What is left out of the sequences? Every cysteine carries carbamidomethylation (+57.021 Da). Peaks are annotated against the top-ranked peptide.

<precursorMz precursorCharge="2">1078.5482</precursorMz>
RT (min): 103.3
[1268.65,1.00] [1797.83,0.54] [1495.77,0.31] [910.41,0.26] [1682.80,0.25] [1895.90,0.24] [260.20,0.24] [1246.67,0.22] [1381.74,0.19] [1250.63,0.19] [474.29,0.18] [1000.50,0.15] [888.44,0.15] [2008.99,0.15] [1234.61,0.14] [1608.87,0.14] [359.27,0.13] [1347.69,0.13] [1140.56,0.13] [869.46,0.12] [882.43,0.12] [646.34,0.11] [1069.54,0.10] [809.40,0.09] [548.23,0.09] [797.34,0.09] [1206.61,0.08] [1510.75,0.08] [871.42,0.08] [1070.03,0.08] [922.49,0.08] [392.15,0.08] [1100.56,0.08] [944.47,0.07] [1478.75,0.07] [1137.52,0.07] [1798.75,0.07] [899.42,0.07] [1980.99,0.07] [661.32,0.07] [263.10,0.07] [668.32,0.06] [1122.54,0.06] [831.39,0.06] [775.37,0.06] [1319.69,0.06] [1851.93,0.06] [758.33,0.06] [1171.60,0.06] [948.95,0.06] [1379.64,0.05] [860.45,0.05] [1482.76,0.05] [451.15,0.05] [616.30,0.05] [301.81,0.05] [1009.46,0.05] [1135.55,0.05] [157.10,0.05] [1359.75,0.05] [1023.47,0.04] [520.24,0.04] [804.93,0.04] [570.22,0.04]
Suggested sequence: no peptide assigned
Measured neutral mass: 2155.082 Da

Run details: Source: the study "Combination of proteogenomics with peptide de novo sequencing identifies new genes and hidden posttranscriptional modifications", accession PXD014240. Organism: Sordaria macrospora. Sample conditions: strain: R19027 (wild type); genotype: wild type; genome: PRJNA391581; material: mycelium; time: 7 days; medium: BMM liquid medium; method: trypsin digestion, pH 8. Protein digestion was performed with trypsin.